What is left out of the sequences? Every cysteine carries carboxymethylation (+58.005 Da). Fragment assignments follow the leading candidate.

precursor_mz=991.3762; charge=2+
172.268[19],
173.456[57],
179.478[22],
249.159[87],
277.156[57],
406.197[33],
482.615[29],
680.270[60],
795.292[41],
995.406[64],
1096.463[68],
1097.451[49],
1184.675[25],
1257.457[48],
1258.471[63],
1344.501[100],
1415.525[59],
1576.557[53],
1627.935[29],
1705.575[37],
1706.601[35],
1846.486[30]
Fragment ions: 680.27 = y5, 795.29 = y6, 995.41 = y8, 1096.46 = y9, 1257.46 = y10, 1344.50 = y11, 1415.53 = y12, 1576.56 = y13, 1705.58 = y14, 277.16 = b2, 406.20 = b3, 249.16 = a2, 1258.47 = y10 iso1
Leading candidate: YLECASCTSLDQSCER - confident, 99%
Mods: only the fixed ones | Molecular formula: C77H120N20O35S3 | Theoretical neutral mass: 1980.7387 Da | From protein: Urokinase plasminogen activator surface receptor (Plaur, P35456) | Residues: 116-131 | Precursor neutral mass: 1980.738 Da | Order not fixed by the main ion series: Y1-L2, S9-L10, Q12-R16

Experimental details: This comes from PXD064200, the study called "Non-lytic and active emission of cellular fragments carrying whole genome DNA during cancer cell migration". Organism(s): Mus musculus. EV proteins from 200 ml conditioned medium; 20 µg in-gel stacking, DTT reduction, alkylation, trypsin; C18 nanoLC 3 h gradient; Orbitrap Fusion DDA, MS1 120k, HCD 15k, top speed. Cleavage enzyme: trypsin. Note that the instrument was Orbitrap Fusion.